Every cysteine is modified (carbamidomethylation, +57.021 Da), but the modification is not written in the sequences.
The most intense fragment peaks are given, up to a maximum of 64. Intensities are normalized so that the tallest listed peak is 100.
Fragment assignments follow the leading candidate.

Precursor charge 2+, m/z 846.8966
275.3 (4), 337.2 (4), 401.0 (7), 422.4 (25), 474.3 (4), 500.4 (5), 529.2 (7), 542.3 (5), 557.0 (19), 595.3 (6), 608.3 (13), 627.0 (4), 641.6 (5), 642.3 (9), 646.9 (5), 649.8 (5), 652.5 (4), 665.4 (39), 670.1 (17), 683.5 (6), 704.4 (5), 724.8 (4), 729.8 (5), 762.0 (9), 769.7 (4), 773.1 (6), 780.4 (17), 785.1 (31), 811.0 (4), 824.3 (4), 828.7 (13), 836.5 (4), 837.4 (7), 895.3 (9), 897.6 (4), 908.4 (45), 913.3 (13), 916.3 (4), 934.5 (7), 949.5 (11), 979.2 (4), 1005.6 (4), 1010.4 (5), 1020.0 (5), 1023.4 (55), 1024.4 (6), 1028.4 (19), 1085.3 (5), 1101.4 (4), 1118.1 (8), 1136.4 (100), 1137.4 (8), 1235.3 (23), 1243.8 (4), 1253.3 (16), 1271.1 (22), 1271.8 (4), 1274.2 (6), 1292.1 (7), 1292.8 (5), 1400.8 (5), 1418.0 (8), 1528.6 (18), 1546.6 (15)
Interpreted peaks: y_10 (1136.4), y_9 (1023.4), y_8 (908.4), y_5 (665.4), b_8 (785.1), y_3 (422.4), y_11 (1235.3), b_11 (1028.4), b_6 (557.0), b_15-H2O (1528.6), b_7 (670.1), y_6 (780.4), b_15 (1546.6), y_4 (608.3), b_10 (913.3), a_7 (642.3), b_10-H2O (895.3), y_14^2 (762.0), y_10 M+1 (1137.4), b_4 (401.0), a_6 (529.2), y_9 M+1 (1024.4), y_12^2 (646.9), b_11-H2O (1010.4), b_12 (1085.3), y_13^2 (704.4), y_2 (275.3), b_9-H2O (824.3)
ID: GLDDGVLDGADGWFQK [confident]
Modifications: none
Formula: C75H109N19O26
Error: -0.3 ppm
Share of listed intensity explained: 70%
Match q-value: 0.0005

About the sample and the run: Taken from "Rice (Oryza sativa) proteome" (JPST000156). The sample under study is from Oryza sativa. Sample conditions: material: undifferentiated cultured cells; extract: tryptic digest; fraction: SCX fraction 2. The enzyme used for digestion was trypsin. For these measurements the instrument was LTQ Orbitrap. Fragment m/z values are accurate only to about 0.5.